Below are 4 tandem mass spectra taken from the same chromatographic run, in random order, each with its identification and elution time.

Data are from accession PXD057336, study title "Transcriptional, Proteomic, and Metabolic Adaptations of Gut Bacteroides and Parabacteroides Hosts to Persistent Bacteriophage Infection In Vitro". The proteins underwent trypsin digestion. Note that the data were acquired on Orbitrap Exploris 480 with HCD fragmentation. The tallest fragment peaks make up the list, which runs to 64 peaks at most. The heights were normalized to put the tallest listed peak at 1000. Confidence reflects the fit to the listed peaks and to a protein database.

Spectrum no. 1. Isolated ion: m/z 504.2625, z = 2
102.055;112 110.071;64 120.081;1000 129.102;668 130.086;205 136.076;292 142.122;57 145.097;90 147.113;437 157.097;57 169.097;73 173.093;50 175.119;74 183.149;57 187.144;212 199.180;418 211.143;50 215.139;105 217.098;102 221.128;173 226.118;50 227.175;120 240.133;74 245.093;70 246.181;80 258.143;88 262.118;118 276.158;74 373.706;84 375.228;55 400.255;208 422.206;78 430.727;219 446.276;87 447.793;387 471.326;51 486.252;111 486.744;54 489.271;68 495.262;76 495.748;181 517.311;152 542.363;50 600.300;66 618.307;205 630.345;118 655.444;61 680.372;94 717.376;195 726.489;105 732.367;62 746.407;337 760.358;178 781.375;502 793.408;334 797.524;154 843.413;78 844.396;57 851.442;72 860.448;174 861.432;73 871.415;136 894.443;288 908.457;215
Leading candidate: FNKENVEK (confidence 0.99)
Ions assigned:
imm. F	120.08
y1-18	129.10
y1	147.11
y6	746.41
y7^2	430.73
y5	618.31
y1-17	130.09
parent-17^2	495.75
y7	860.45
b2	262.12
imm. E	102.06
y2-18	258.14
y6^2	373.71
b7-18^2	422.21
y2	276.16
b2-17	245.09
y4	489.27
y5-18	600.30
b6	732.37
y3	375.23
RT: 45.7 min

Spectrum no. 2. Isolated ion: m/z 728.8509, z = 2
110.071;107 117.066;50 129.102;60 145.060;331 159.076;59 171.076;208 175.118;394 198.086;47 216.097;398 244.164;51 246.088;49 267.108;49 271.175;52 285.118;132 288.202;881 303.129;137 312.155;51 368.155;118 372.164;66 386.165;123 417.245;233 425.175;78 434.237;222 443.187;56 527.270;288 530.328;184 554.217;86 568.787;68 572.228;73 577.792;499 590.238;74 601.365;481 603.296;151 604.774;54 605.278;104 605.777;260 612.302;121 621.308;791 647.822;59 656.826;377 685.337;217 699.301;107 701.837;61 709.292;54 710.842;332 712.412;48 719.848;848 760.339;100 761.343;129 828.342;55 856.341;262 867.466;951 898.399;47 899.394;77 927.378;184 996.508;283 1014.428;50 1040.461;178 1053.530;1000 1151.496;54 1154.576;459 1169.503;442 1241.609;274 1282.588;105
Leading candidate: SGASTGEHEALELR (confidence 0.99)
Ions assigned:
y9	1053.53
y7	867.47
y2	288.20
parent-18^2	719.85
y11^2	621.31
y10^2	577.79
y5	601.37
y10	1154.58
b12	1169.50
b3	216.10
y1	175.12
y12^2	656.83
b2	145.06
y9^2	527.27
y8	996.51
y11	1241.61
b9	856.34
y3	417.25
y7^2	434.24
y13^2	685.34
b10	927.38
y4	530.33
b11	1040.46
b4	303.13
b4-18	285.12
b5-18	386.17
y11-18^2	612.30
imm. H	110.07
b13	1282.59
internal TGEH	425.18
b7	590.24
b7-18	572.23
y10-18^2	568.79
y12-18^2	647.82
internal AS	159.08
b6-18	443.19
a9	828.34
b8-18	709.29
b12-18	1151.50
y2-17	271.18
a2	117.07
internal EH	267.11
b3-18	198.09
RT: 50.8 min

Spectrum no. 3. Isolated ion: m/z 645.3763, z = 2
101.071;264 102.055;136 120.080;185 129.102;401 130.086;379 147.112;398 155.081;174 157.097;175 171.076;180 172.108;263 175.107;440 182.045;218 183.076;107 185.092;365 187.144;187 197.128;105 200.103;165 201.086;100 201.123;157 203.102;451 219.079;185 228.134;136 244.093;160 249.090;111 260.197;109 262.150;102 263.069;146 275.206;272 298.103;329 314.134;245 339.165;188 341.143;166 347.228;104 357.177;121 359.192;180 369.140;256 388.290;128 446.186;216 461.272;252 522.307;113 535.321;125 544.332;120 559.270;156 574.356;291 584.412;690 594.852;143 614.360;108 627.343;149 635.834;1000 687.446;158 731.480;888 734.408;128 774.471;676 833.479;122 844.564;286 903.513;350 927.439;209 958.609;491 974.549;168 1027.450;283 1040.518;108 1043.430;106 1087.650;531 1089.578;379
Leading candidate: TTENIFPVIKK (confidence 0.99)
Ions assigned:
y6	731.48
y5	584.41
y9	1087.65
y8	958.61
b2	203.10
a2	175.11
y1-18	129.10
y1	147.11
y1-17	130.09
b2-18	185.09
y7	844.56
y2	275.21
b3-18	314.13
b4	446.19
internal ENI-18	339.17
imm. F	120.08
internal EN	244.09
b5	559.27
y10^2	594.85
imm. E	102.06
internal NI	228.13
y3	388.29
y9-18^2	535.32
internal ENI	357.18
y9^2	544.33
internal PV	197.13
RT: 74.1 min

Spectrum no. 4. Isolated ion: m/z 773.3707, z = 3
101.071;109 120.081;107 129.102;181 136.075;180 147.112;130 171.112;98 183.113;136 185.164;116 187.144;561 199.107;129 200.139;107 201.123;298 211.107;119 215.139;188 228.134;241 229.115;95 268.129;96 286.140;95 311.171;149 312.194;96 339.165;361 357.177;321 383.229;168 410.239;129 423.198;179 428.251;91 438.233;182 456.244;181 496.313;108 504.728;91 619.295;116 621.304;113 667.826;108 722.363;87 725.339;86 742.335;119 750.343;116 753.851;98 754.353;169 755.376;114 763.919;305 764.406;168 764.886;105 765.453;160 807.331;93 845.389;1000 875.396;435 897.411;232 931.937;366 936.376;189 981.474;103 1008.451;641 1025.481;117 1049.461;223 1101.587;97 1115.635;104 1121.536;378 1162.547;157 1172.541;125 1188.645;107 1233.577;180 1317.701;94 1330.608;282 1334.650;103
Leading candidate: EVGAVIGGEGN[Deamidated]GGVIYPESHYGR (confidence 0.99)
Ions assigned:
y7	845.39
y8	1008.45
y17^2	875.40
y9	1121.54
y18^2	931.94
b4-18	339.17
b4	357.18
a2	201.12
internal VGA	228.13
b5-18	438.23
b5	456.24
imm. Y	136.08
y7^2	423.20
y14^2+i	754.35
b2-18	211.11
y5	619.30
y12^2	667.83
y12	1334.65
y19^2	981.47
internal AV	171.11
y14^2	753.85
b3-18	268.13
b2	229.12
b3	286.14
y8^2	504.73
a5	428.25
y13^2	725.34
RT: 70.2 min